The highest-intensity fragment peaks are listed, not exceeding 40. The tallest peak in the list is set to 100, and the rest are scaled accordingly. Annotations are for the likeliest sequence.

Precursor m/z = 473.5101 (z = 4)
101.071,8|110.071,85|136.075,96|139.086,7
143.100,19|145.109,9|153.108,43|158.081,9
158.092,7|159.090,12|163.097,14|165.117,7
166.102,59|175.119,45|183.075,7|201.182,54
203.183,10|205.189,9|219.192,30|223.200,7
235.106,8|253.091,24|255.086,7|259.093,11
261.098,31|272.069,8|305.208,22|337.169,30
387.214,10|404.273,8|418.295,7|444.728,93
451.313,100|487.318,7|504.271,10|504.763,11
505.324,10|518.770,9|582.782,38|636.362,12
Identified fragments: y1 +K[iTRAQ8plex] 451.313; b1 +[iTRAQ8plex]-V 404.273; b2 +T 505.324; b3 +M 636.362; b4++ +H 387.214; b5++ +D 444.728; b7++ +FE 582.782; b2-H2O 487.318; int HD 253.091; imm(H) 110.071; imm(Y) 136.075; whole tag 305.208
Likeliest peptide: [iTRAQ8plex]-VTMHDFEYLK[iTRAQ8plex]
Estimated probability: 99%
Modifications: an iTRAQ 8-plex tag on the N-terminus and an iTRAQ 8-plex tag on K10 | Molecular formula: C73[13C]14H135N19[15N]2O23S | Calculated monoisotopic mass: 1890.0171 Da | Precursor mass error: -3.1 ppm | Share of listed intensity explained: 51% | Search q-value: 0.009 | Observed mass: 1890.011 Da

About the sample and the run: Protein cleavage by trypsin. Acquisition was done on Q Exactive.